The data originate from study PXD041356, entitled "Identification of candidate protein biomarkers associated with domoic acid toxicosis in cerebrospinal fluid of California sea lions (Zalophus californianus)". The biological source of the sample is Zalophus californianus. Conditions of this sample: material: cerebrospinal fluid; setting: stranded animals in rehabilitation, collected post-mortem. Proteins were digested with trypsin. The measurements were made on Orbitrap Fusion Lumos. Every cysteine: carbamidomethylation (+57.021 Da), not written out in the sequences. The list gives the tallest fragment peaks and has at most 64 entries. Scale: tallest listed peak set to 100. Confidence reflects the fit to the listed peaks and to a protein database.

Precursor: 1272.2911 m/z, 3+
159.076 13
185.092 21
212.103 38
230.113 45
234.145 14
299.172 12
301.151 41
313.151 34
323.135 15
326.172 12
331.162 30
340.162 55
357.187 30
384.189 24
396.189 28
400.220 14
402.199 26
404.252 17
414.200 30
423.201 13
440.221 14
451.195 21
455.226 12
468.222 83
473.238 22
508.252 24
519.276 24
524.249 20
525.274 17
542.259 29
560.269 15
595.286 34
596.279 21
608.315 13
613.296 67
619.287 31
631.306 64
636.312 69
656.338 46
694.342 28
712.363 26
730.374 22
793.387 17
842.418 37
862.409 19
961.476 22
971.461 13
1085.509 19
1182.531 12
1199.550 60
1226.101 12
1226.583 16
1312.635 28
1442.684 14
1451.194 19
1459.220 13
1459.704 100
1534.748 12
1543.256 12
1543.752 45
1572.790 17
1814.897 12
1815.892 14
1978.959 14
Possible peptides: {"SAATTQAVPAPNQQPEVFYNQIFINNEWHDAVSK": 0.99}
Modifications: none | Formula: C171H252N46O54 | Precursor error: +3.3 ppm | Intensity explained: 73% | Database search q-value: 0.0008 | Precursor neutral mass: 3813.851 Da | Stretches of unproven order: S1-A2, T5-Q6, P9-A10, P11-Y19, N20-Q21, A31-V32, S33-K34
Fragment ions:
159.076 13 b2
185.092 21 ?
212.103 38 b3-18
230.113 45 b3
234.145 14 y2
299.172 12 int(QAV)
301.151 41 int(TQA)
313.151 34 b4-18
323.135 15 ?
326.172 12 int(PEV)
331.162 30 b4
340.162 55 int(PNQ)
357.187 30 ?
384.189 24 ?
396.189 28 ?
400.220 14 int(TQAV)
402.199 26 int(ATTQ)
404.252 17 y4
414.200 30 b5-18
423.201 13 int(HDAV)
440.221 14 ?
451.195 21 ?
455.226 12 ?
468.222 83 int(PNQQ)
473.238 22 int(PEVF)
508.252 24 int(PAPNQ)
519.276 24 y5
524.249 20 int(VFYN)
525.274 17 ?
542.259 29 b6-18
560.269 15 b6
595.286 34 ?
596.279 21 ?
608.315 13 ?
613.296 67 b7-18
619.287 31 ?
631.306 64 b7
636.312 69 int(PAPNQQ)
656.338 46 y6
694.342 28 ?
712.363 26 b8-18
730.374 22 b8
793.387 17 ?
842.418 37 y7
862.409 19 ?
961.476 22 ?
971.461 13 y8
1085.509 19 y9
1182.531 12 y10-17
1199.550 60 y10
1226.101 12 ?
1226.583 16 ?
1312.635 28 y11
1442.684 14 y12-17
1451.194 19 ?
1459.220 13 y24(2+)
1459.704 100 y12
1534.748 12 y26-17(2+)
1543.256 12 y26(2+)
1543.752 45 ?
1572.790 17 y13
1814.897 12 y15
1815.892 14 y15 isotope
1978.959 14 ?